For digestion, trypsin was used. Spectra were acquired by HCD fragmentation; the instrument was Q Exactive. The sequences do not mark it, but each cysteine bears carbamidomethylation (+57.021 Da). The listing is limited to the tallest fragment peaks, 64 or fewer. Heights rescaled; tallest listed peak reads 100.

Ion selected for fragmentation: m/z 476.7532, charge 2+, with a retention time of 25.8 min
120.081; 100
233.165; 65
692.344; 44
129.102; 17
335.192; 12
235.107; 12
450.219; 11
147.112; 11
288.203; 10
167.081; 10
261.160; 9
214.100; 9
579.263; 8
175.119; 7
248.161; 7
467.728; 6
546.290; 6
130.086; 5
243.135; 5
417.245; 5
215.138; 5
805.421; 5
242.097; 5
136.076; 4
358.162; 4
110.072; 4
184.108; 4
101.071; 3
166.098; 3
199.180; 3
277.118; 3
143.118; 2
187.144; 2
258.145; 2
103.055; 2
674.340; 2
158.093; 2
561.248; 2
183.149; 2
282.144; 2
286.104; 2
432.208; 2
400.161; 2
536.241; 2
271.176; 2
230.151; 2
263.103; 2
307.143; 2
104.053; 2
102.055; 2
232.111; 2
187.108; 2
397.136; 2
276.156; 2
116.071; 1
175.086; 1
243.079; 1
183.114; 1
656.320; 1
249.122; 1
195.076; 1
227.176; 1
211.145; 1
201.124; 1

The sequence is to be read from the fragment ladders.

Precursor (2+) at m/z 476.7532: neutral mass 951.492 Da.

y ions, from the C-terminus, starting at water plus a proton (19.018):
y1 147.112: +128.094 = K
y2 248.161: +101.049 = T
y3 335.192: +87.031 = S
y4 450.219: +115.027 = D
y5 579.263: +129.044 = E
y6 692.344: +113.081 = L/I
y7 805.421: +113.077 = L/I
From: last y ion; to: whole peptide (MH+); difference: 147.08 = F

The peptide comes out as FILEDSTK, calculated mass 951.491 Da. Caveat: nothing in these steps tells L from I.

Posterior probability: 0.99
What each peak is:
Imm-F: 120.08
a2: 233.17
y6: 692.34
y1-H2O: 129.10
y3: 335.19
y4: 450.22
y1: 147.11
b2: 261.16
y5: 579.26
y2: 248.16
y1-NH3: 130.09
int. LE: 243.14
int. LE-CO: 215.14
y7: 805.42
int. LED: 358.16
int. IL-CO: 199.18
y6-H2O: 674.34
y5-H2O: 561.25
y4-H2O: 432.21
y2-H2O: 230.15
Imm-E: 102.06
int. IL: 227.18